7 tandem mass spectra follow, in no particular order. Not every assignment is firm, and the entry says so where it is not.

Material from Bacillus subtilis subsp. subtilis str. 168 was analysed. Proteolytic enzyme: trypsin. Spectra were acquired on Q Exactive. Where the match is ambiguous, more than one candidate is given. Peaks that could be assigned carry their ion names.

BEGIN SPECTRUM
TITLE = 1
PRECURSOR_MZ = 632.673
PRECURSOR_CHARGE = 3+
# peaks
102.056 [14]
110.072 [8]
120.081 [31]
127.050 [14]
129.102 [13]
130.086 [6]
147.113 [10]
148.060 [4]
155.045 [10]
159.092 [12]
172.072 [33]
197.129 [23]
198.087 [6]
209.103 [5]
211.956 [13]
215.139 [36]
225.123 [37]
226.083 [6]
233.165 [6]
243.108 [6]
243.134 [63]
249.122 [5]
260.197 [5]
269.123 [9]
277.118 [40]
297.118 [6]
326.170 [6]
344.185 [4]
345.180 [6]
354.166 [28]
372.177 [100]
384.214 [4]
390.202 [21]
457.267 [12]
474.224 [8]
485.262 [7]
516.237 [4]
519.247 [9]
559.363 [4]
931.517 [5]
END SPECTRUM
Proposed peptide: unknown

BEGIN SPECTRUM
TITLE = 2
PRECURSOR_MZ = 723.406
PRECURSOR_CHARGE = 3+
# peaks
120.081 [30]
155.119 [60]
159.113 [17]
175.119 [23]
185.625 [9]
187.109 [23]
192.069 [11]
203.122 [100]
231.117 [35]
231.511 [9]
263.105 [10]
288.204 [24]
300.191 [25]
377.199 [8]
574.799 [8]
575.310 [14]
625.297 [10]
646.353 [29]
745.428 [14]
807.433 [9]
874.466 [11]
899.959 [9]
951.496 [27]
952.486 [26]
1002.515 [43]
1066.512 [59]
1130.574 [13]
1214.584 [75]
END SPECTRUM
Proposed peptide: no reliable match

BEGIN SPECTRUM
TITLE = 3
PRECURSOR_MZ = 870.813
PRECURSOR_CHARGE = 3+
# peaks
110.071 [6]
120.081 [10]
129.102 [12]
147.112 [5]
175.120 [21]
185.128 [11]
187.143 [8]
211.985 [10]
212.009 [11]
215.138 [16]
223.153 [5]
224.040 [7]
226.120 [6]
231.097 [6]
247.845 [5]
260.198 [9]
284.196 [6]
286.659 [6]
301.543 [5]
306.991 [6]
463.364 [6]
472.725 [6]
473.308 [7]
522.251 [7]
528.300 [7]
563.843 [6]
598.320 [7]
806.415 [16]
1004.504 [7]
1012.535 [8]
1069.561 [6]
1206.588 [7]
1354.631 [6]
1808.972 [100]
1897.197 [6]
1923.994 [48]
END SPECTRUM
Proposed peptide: unidentified

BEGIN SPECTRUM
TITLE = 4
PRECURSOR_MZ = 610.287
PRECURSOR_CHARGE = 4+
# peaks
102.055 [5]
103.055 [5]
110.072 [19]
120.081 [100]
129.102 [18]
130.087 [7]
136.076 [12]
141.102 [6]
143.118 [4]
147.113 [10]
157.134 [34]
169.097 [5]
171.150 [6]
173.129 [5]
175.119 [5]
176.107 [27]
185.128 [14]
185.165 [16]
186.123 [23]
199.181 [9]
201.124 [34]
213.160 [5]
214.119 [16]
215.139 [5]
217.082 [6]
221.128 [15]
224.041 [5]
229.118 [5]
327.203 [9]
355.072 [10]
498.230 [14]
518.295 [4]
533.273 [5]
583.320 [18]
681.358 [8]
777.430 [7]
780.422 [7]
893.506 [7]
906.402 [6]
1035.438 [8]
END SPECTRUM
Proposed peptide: not identified

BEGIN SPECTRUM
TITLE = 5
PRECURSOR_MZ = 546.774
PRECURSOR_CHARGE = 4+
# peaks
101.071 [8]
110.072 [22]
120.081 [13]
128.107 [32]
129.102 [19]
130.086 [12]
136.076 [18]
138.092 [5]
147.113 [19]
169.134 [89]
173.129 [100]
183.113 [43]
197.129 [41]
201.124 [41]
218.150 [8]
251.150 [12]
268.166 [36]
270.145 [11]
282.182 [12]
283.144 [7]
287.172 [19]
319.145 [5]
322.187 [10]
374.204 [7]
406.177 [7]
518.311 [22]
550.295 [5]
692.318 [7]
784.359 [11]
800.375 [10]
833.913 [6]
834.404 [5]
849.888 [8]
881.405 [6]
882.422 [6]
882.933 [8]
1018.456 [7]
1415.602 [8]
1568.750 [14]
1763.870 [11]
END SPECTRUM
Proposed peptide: no peptide assigned

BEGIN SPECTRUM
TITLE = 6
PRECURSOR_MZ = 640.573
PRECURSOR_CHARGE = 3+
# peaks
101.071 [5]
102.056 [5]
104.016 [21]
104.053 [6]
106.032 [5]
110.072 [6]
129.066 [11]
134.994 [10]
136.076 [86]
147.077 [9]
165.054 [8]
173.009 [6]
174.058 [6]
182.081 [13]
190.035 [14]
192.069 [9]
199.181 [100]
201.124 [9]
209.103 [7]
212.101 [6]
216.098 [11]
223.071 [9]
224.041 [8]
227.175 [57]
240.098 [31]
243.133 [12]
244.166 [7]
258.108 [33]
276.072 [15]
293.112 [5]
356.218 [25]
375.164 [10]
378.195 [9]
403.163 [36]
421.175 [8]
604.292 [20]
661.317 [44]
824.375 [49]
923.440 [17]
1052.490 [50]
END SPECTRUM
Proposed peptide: not identified

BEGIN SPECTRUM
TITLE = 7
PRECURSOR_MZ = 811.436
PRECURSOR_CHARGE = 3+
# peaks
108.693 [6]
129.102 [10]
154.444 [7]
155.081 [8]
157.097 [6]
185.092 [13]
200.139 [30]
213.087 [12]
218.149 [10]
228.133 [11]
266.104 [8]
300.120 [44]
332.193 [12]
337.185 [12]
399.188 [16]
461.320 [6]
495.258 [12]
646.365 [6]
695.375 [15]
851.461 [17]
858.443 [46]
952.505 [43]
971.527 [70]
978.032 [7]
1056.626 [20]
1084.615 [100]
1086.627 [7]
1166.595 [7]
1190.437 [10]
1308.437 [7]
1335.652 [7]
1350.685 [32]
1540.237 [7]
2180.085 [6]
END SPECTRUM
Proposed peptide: no confident match